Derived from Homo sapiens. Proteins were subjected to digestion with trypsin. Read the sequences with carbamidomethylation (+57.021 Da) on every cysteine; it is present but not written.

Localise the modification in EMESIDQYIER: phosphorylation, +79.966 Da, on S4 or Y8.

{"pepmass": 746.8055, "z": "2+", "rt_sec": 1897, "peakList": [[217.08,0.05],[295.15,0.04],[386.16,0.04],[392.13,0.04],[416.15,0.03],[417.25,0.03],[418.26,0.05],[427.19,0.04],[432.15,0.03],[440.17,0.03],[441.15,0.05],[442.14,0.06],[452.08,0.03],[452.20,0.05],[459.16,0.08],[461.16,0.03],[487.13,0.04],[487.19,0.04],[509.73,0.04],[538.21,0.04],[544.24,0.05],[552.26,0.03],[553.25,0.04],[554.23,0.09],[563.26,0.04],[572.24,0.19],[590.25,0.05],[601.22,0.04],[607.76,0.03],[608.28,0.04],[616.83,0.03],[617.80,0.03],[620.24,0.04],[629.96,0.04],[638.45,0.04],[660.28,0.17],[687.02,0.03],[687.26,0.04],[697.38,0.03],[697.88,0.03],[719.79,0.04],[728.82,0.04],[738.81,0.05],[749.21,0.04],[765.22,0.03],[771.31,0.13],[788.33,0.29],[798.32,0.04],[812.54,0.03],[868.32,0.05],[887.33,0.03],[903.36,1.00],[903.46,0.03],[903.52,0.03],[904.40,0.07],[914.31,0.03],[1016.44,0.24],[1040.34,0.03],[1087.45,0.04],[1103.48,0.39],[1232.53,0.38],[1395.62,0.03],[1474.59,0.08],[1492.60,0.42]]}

It is on Y8, making the peptide EMESIDQY(+79.97)IER. For y5 at 788.33, y6 at 903.36 and y7 at 1016.44, Y8 gives a match and placement on S4 gives none.

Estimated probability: 0.99
Peak annotations: 417.25 is y3 +IER, 660.28 is y4 +Y(+79.97), 788.33 is y5 +Q, 903.36 is y6 +D, 1016.44 is y7 +I, 1103.48 is y8 +S, 1232.53 is y9 +E, 590.25 is b5, 771.31 is y5-NH3, 386.16 is y5-NH3++, 607.76 is y9-H2O++, 459.16 is b4-H2O, 572.24 is b5-H2O, 687.26 is b6-H2O, 1492.60 is precursor, 217.08 is ES internal